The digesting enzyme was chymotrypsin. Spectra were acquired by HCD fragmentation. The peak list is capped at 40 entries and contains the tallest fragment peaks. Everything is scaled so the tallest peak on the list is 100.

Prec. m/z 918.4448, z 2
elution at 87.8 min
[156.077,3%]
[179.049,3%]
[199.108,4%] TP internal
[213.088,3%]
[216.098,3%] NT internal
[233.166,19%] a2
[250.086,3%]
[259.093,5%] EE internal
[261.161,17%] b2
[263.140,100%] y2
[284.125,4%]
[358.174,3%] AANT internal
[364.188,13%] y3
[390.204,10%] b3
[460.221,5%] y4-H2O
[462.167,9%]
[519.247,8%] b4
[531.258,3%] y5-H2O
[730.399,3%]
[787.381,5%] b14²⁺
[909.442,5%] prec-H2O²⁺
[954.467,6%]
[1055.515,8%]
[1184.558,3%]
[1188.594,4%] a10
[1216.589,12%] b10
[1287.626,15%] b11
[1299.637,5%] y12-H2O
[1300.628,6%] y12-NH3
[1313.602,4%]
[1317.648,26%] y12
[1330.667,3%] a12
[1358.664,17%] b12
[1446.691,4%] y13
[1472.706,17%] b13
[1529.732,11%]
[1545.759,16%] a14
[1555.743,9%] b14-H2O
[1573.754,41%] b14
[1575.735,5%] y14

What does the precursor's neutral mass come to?
First m/z − 1.00728, then × 2: 1834.875 Da.

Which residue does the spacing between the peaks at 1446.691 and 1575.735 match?
The gap amounts to 129.044; the matching residue is glutamate (E) at residue mass 129.043.

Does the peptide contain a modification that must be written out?
No, none to report.

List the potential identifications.
FLEEPEDRTVAANTPF 99%

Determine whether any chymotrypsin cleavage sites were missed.
2 skipped, after F1 and L2.

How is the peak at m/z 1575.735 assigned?
What appears at m/z 1575.735 is y14, namely the last 14 residues (EEPEDRTVAANTPF), charge 1+.

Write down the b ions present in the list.
b2, b3, b4, b10, b11, b12, b13 and b14.

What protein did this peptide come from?
Tyrosine-protein kinase receptor UFO (AXL, P30530), residues 141 to 156.